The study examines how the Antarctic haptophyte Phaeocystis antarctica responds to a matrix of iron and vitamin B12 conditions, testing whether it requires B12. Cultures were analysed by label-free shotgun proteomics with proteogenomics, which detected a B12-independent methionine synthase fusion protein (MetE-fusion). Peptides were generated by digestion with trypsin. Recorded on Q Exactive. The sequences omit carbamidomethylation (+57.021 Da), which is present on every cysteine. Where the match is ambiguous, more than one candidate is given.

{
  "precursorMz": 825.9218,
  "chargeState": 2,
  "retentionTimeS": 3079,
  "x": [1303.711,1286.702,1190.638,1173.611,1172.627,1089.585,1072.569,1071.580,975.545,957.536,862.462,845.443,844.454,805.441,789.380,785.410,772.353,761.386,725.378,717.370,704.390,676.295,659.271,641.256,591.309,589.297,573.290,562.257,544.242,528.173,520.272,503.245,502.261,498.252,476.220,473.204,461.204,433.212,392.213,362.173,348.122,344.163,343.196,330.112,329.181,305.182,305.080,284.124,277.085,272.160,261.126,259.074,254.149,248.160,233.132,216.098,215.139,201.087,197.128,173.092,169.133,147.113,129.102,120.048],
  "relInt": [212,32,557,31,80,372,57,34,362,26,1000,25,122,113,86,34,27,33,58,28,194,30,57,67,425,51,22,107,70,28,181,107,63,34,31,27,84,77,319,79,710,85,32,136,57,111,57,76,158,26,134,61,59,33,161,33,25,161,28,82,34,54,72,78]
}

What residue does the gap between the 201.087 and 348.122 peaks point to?
The gap is 147.035, which matches methionine (M) with oxidation, residue mass 147.035.

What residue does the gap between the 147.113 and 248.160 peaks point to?
Peak-to-peak difference 101.047; matches threonine (T), residue mass 101.048.

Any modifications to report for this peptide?
Yes, the following: oxidation on M3.

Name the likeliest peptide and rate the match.
AEM[+15.9949]ITNLGTIAQSGTK
Confidence: high
Not ruled out: nothing close

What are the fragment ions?
  147.113 y_1
  248.160 y_2
  305.182 y_3
  392.213 y_4
  520.272 y_5
  591.309 y_6
  704.390 y_7
  805.441 y_8
  862.462 y_9
  975.545 y_10
  1089.585 y_11
  1190.638 y_12
  1303.711 y_13
  201.087 b_2
  348.122 b_3
  461.204 b_4
  562.257 b_5
  676.295 b_6
  789.380 b_7
  129.102 y_1-18
  502.261 y_5-18
  503.245 y_5-17
  844.454 y_9-18
  845.443 y_9-17
  957.536 y_10-18
  1071.580 y_11-18
  1072.569 y_11-17
  1172.627 y_12-18
  1173.611 y_12-17
  1286.702 y_13-17
  717.370 y_14-17^2
  284.124 b_3-64
  330.112 b_3-18
  498.252 b_5-64
  544.242 b_5-18
  659.271 b_6-17
  725.378 b_7-64
  772.353 b_7-17
  173.092 a_2
  433.212 a_4
  761.386 a_7
  197.128 internal-IT-18
  215.139 internal-IT
  216.098 internal-TN
  233.132 internal-M[+15.9949]I-28
  254.149 internal-LGT-18
  259.074 internal-EM[+15.9949]-18
  261.126 internal-M[+15.9949]I
  272.160 internal-LGT
  277.085 internal-EM[+15.9949]
  329.181 internal-ITN
  343.196 internal-GTIA
  344.163 internal-M[+15.9949]IT-18
  362.173 internal-M[+15.9949]IT
  476.220 internal-M[+15.9949]ITN

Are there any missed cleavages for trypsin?
It has none.